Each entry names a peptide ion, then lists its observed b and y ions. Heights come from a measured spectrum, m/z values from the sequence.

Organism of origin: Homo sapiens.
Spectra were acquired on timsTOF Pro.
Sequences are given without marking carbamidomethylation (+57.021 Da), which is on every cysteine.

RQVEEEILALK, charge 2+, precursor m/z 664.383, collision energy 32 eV
260.197 [723] [y2] / 331.234 [999] [y3] / 384.235 [436] [b3] / 444.318 [255] [y4] / 513.278 [372] [b4] / 557.402 [531] [y5] / 642.321 [266] [b5] / 771.363 [786] [b6] /
884.447 [670] [b7] / 997.531 [563] [b8] / 1068.568 [531] [b9] / 1181.652 [436] [b10]

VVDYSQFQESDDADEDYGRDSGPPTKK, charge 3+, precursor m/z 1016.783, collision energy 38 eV
477.234 [707] [b4] / 570.361 [768] [y5] / 603.317 [692] [y11++] / 692.325 [830] [b6] / 839.393 [999] [b7] / 1096.495 [169] [b9] / 1105.478 [646] [y20++] / 1179.012 [692] [y21++] /
1243.041 [584] [y22++] / 1286.557 [661] [y23++] / 1425.602 [553] [y25++]

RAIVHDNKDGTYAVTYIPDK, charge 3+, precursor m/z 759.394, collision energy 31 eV
341.230 [309] [b3] / 359.193 [714] [y3] / 440.298 [999] [b4] / 467.764 [559] [b8++] / 525.278 [749] [b9++] / 553.789 [714] [b10++] / 577.357 [464] [b5] / 604.313 [274] [b11++] /
635.340 [357] [y5] / 685.844 [428] [b12++] / 692.384 [333] [b6] / 721.363 [785] [b13++] / 736.388 [131] [y6] / 770.897 [392] [b14++] / 792.899 [535] [y14++] / 821.421 [309] [b15++] /
906.493 [262] [y8] / 934.522 [131] [b8] / 959.495 [738] [b17++] / 968.476 [868] [y17++] / 1049.549 [107] [b9] / 1069.556 [547] [y9] / 1106.570 [285] [b10] / 1227.626 [214] [y11] /
1342.652 [357] [y12]

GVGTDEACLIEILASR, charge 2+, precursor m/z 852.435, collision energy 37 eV
262.151 [575] [y2] / 315.166 [294] [b4] / 333.188 [379] [y3] / 430.193 [313] [b5] / 446.272 [372] [y4] / 559.236 [359] [b6] / 559.356 [320] [y5] / 630.273 [274] [b7] /
688.399 [600] [y6] / 790.304 [59] [b8] / 801.483 [542] [y7] / 903.388 [274] [b9] / 914.567 [327] [y8] / 1016.472 [307] [b10] / 1074.598 [999] [y9] / 1145.514 [248] [b11] /
1145.635 [490] [y10] / 1258.598 [261] [b12] / 1274.677 [59] [y11] / 1389.704 [274] [y12] / 1490.752 [124] [y13]

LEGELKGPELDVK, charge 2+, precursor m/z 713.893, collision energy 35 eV
243.134 [431] [b2] / 246.181 [389] [y2] / 300.155 [221] [b3] / 361.208 [442] [y3] / 429.198 [347] [b4] / 474.292 [463] [y4] / 542.282 [789] [b5] / 670.377 [999] [b6] /
700.388 [95] [y6] / 727.398 [389] [b7] / 757.409 [631] [y7] / 824.451 [494] [b8] / 885.504 [231] [y8] / 998.588 [683] [y9] / 1066.578 [442] [b10] / 1127.631 [231] [y10] /
1181.605 [221] [b11] / 1184.652 [610] [y11] / 1280.673 [442] [b12]

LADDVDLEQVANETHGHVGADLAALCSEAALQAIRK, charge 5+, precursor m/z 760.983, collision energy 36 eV
303.214 [896] [y2] / 364.742 [999] [y6++] / 400.261 [371] [y7++] / 415.182 [640] [b4] / 416.298 [525] [y3] / 435.780 [333] [y8++] / 487.335 [909] [y4] / 500.301 [435] [y9++] /
514.251 [653] [b5] / 615.394 [871] [y5] / 623.832 [500] [y11++] / 629.278 [512] [b6] / 680.374 [576] [y12++] / 715.893 [704] [y13++] / 728.478 [640] [y6] / 742.362 [589] [b7] /
751.411 [704] [y14++] / 799.515 [627] [y7] / 807.953 [576] [y15++] / 865.467 [922] [y16++] / 870.552 [602] [y8] / 929.496 [282] [y18++] / 999.463 [653] [b9] / 999.595 [256] [y9] /
1036.488 [333] [b20++] / 1076.071 [448] [y21++] / 1086.627 [551] [y10] / 1094.001 [525] [b21++] / 1098.531 [295] [b10] / 1144.600 [551] [y22++] / 1150.543 [512] [b22++] / 1195.124 [589] [y23++] /
1246.657 [576] [y11] / 1352.185 [115] [y26++] / 1359.741 [230] [y12] / 1412.654 [422] [b13] / 1430.778 [422] [y13] / 1501.816 [666] [y14]

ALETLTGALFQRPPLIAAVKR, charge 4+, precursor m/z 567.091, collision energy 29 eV
415.219 [950] [b4] / 473.319 [524] [y4] / 560.869 [688] [y10++] / 624.899 [999] [y11++] / 819.004 [508] [y15++] / 869.528 [868] [y16++] / 964.630 [491] [y9]

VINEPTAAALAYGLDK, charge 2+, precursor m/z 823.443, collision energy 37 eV
213.160 [51] [b2] / 327.203 [303] [b3] / 375.224 [253] [y3] / 432.245 [359] [y4] / 456.245 [359] [b4] / 553.298 [399] [b5] / 595.309 [225] [y5] / 654.346 [281] [b6] /
666.346 [180] [y6] / 725.383 [264] [b7] / 779.430 [337] [y7] / 796.420 [51] [b8] / 850.467 [275] [y8] / 867.457 [191] [b9] / 921.504 [331] [y9] / 980.541 [202] [b10] /
992.541 [264] [y10] / 1051.578 [101] [b11] / 1093.589 [56] [y11] / 1190.642 [999] [y12] / 1214.642 [163] [b12] / 1319.684 [163] [y13] / 1384.747 [326] [b14] / 1433.727 [309] [y14] /
1546.811 [56] [y15]

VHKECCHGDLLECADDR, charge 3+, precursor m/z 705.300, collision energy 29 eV
237.135 [458] [b2] / 290.146 [467] [y2] / 365.230 [486] [b3] / 405.173 [632] [y3] / 476.200 [367] [b7++] / 476.210 [504] [y4] / 504.711 [422] [b8++] / 562.224 [596] [b9++] /
582.253 [82] [y10++] / 618.766 [880] [b10++] / 636.241 [302] [y5] / 650.783 [431] [y11++] / 654.303 [293] [b5] / 675.308 [559] [b11++] / 739.829 [358] [b12++] / 765.283 [183] [y6] /
819.845 [724] [b13++] / 875.335 [513] [y14++] / 878.367 [220] [y7] / 912.877 [999] [b15++] / 939.382 [825] [y15++] / 991.451 [394] [y8] / 1106.478 [192] [y9] / 1163.500 [348] [y10] /
1478.651 [312] [b12]

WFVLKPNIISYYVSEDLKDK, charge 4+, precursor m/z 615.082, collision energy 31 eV
334.155 [763] [b2] / 433.223 [405] [b3] / 546.307 [292] [b4] / 556.337 [999] [b9++] / 618.346 [311] [y5] / 673.827 [811] [y11++] / 747.388 [462] [y6] / 834.420 [85] [y7] /
892.459 [443] [y15++] / 933.489 [104] [y8] / 998.582 [85] [b8] / 1096.552 [94] [y9] / 1198.698 [170] [b10] / 1259.615 [179] [y10] / 1346.647 [330] [y11]

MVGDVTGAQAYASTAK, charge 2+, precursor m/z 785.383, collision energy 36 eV
288.138 [999] [b3] / 319.198 [373] [y3] / 403.165 [679] [b4] / 406.230 [440] [y4] / 477.267 [639] [y5] / 502.233 [519] [b5] / 603.281 [626] [b6] / 640.330 [573] [y6] /
711.367 [519] [y7] / 839.426 [586] [y8] / 910.463 [120] [y9] / 967.484 [879] [y10] / 1068.532 [626] [y11] / 1167.600 [120] [y12] / 1339.649 [266] [y14]

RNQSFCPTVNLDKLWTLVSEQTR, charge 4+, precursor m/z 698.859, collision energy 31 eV
243.625 [786] [b4++] / 317.159 [222] [b5++] / 397.174 [629] [b6++] / 399.210 [213] [b3] / 404.225 [490] [y3] / 445.701 [527] [b7++] / 467.254 [814] [y8++] / 486.242 [537] [b4] /
496.224 [601] [b8++] / 533.268 [204] [y4] / 560.293 [92] [y9++] / 602.780 [278] [b10++] / 620.300 [999] [y5] / 633.310 [592] [b5] / 659.322 [213] [b11++] / 719.368 [537] [y6] /
738.396 [398] [y12++] / 793.341 [416] [b6] / 832.452 [213] [y7] / 837.425 [583] [b14++] / 851.960 [601] [y14++] / 901.494 [194] [y15++] / 933.500 [259] [y8] / 980.989 [647] [b16++] /
991.441 [324] [b8] / 1000.544 [324] [y17++] / 1037.531 [629] [b17++] / 1090.510 [83] [b9] / 1119.579 [426] [y9] / 1130.581 [278] [b19++]